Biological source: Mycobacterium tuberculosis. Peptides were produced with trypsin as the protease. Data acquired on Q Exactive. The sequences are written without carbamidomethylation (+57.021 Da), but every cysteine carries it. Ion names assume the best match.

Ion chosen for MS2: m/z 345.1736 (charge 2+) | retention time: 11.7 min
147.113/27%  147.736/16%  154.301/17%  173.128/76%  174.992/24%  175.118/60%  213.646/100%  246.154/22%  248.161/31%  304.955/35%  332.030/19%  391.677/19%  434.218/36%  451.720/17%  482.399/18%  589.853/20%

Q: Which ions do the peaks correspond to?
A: 175.118 -> y1, 246.154 -> y2, 434.218 -> y4

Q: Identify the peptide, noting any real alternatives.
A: {"ASPGMAR": "90%"}

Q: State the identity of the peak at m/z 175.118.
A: m/z 175.118 is due to y1, that is, the last residue (R), charge 1+.